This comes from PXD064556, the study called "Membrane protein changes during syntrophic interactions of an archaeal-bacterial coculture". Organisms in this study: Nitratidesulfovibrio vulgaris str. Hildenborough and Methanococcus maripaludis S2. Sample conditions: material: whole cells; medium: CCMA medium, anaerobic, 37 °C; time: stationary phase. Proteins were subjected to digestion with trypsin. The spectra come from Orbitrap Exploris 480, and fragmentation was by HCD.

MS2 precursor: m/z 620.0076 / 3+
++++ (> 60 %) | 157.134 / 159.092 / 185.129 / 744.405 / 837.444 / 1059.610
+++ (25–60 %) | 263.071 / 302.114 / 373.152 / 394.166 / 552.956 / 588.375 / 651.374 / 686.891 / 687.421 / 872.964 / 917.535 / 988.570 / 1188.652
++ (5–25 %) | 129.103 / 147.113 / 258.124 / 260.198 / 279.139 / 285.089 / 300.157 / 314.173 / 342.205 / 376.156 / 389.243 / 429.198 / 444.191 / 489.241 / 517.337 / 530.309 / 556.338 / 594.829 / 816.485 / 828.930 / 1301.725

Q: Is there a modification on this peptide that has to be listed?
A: No modification to report.

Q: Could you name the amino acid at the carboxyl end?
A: Residue: lysine (K).

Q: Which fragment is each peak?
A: y1 (147.113) | y2 (260.198) | y3 (389.243) | y4 (517.337) | y5 (588.375) | y7 (816.485) | y8 (917.535) | y9 (988.570) | y10 (1059.610) | y10^2+ (530.309) | y11 (1188.652) | y11^2+ (594.829) | y12^2+ (651.374) | y13^2+ (686.891) | y14^2+ (744.405) | y15^2+ (837.444) | y16^2+ (872.964) | b2 (185.129) | y1-H2O (129.103) | y15-NH3^2+ (828.930) | a2 (157.134) | int(AW) (258.124) | int(DAL) (300.157) | int(WD) (302.114) | int(ALE) (314.173) | int(AWD) (373.152) | int(DALE) (429.198) | int(AWDA) (444.191) | immonium W (159.092)

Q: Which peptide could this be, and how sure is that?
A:
* LAWDALEAATEVAKELK, probability 99%

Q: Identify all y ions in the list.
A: y1, y2, y3, y4, y5, y7, y8, y9, y10, y11, y12, y13, y14, y15 and y16.

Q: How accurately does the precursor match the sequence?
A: Expected m/z 620.0034; deviation +6.8 ppm.